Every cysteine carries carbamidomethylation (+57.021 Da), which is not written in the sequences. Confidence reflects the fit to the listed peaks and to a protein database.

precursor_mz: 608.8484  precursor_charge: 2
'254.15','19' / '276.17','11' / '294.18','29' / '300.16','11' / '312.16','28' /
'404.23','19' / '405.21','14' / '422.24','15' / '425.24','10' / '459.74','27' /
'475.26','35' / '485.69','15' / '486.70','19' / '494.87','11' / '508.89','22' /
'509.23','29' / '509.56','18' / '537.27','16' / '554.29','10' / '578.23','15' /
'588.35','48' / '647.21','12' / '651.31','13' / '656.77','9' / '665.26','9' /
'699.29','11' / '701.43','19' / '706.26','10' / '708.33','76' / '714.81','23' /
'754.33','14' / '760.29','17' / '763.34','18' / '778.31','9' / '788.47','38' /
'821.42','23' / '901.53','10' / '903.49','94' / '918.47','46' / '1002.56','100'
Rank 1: TLVDSLLAQTR
Estimated confidence: 0.99
Modified residues: none; Elemental formula: C52H93N15O18; Monoisotopic mass: 1215.6823 Da; Bond coverage: 8 of 10; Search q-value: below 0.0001; Residues whose order the peaks leave open: T1-L2, T10-R11
Labelled peaks:
'254.15','19' (unknown) / '276.17','11' (y(2)) / '294.18','29' (unknown) / '300.16','11' (unknown) / '312.16','28' (unknown) /
'404.23','19' (y(3)) / '405.21','14' (unknown) / '422.24','15' (unknown) / '425.24','10' (unknown) / '459.74','27' (unknown) /
'475.26','35' (y(4)) / '485.69','15' (unknown) / '486.70','19' (unknown) / '494.87','11' (unknown) / '508.89','22' (unknown) /
'509.23','29' (unknown) / '509.56','18' (unknown) / '537.27','16' (unknown) / '554.29','10' (unknown) / '578.23','15' (unknown) /
'588.35','48' (y(5)) / '647.21','12' (unknown) / '651.31','13' (unknown) / '656.77','9' (unknown) / '665.26','9' (unknown) /
'699.29','11' (unknown) / '701.43','19' (y(6)) / '706.26','10' (unknown) / '708.33','76' (unknown) / '714.81','23' (unknown) /
'754.33','14' (unknown) / '760.29','17' (unknown) / '763.34','18' (unknown) / '778.31','9' (unknown) / '788.47','38' (y(7)) /
'821.42','23' (unknown) / '901.53','10' (unknown) / '903.49','94' (y(8)) / '918.47','46' (unknown) / '1002.56','100' (y(9))

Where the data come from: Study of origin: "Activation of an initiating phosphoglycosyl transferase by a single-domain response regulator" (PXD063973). Source species: Myxococcus xanthus DK 1622. The sample: strain: DK1622 background; material: cells. The proteins underwent trypsin digestion. Which instrument and fragmentation? Orbitrap Exploris 480 and HCD.